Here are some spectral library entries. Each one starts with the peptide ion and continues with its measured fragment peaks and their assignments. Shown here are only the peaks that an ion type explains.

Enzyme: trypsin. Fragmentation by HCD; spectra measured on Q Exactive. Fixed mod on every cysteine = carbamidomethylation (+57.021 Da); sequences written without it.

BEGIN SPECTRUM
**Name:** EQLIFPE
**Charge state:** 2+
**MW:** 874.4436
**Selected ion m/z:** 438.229
# M/Z | INTENSITY | ion
70.066 | 100 | immonium P
84.045 | 10 | immonium E-H2O
86.097 | 51 | immonium L/I
101.071 | 3 | immonium Q
102.055 | 9 | a1
120.081 | 25 | immonium F
130.050 | 1 | y1-H2O
148.060 | 6 | y1
199.181 | 4 | int LI-CO
227.102 | 5 | y2-H2O
227.175 | 6 | int LI
240.097 | 15 | b2-H2O
245.113 | 81 | y2
258.107 | 13 | b2
261.158 | 1 | int IF
353.181 | 26 | b3-H2O
371.192 | 16 | b3
392.180 | 5 | y3
466.268 | 5 | b4-H2O
484.275 | 3 | b4
END SPECTRUM
Probability correct: 0.95

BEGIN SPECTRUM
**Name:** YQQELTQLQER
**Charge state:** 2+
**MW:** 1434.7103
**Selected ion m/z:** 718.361
# M/Z | INTENSITY | ion
101.071 | 49 | immonium Q
102.056 | 9 | immonium E
136.076 | 100 | immonium Y
158.092 | 8 | y1-NH3
175.119 | 73 | y1
292.129 | 47 | b2
304.159 | 8 | y2
432.224 | 7 | y3
673.364 | 11 | y5
774.406 | 38 | y6
887.492 | 28 | y7
1016.526 | 25 | y8
1127.557 | 22 | y9-NH3
1144.584 | 42 | y9
END SPECTRUM
Probability correct: 0.99

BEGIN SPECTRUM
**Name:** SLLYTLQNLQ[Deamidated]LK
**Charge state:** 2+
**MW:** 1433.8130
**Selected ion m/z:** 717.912
# M/Z | INTENSITY | ion
101.071 | 5 | immonium Q
129.102 | 11 | y1-H2O
130.086 | 7 | y1-NH3
136.075 | 35 | immonium Y
147.112 | 14 | y1
173.128 | 93 | a2
187.143 | 5 | int TL-CO
197.128 | 4 | int TL-H2O
199.180 | 4 | int LL-CO
201.123 | 100 | b2
215.139 | 4 | int TL
227.175 | 3 | int LL
228.133 | 6 | int NL
242.149 | 3 | int LQ
242.186 | 2 | y2-H2O
243.108 | 3 | int QN
243.133 | 3 | int LQ[Deamidated]
247.107 | 2 | int YT-H2O
249.159 | 23 | int LY-CO
260.196 | 13 | y2
265.117 | 5 | int YT
277.154 | 10 | int LY
296.196 | 4 | b3-H2O
314.206 | 42 | b3
356.189 | 3 | int LQN
357.174 | 3 | int NLQ[Deamidated]
360.191 | 6 | int LYT-H2O
371.229 | 7 | y3-H2O
378.202 | 6 | int LYT
389.238 | 7 | y3
470.262 | 2 | int NLQ[Deamidated]L
477.269 | 2 | b4
485.231 | 3 | int QNLQ[Deamidated]
502.322 | 7 | y4
552.307 | 2 | y9-H2O++
552.807 | 2 | y9-H2O++ isotope
560.305 | 3 | b5-H2O
599.337 | 2 | y5-NH3
608.849 | 3 | y10-H2O++
616.366 | 15 | y5
727.398 | 9 | y6-NH3
744.422 | 20 | y6
857.506 | 25 | y7
940.551 | 2 | y8-H2O
941.526 | 3 | y8-NH3
958.554 | 51 | y8
1103.604 | 5 | y9-H2O
1104.599 | 5 | y9-NH3
1121.616 | 41 | y9
1234.701 | 13 | y10
END SPECTRUM
Probability correct: 0.99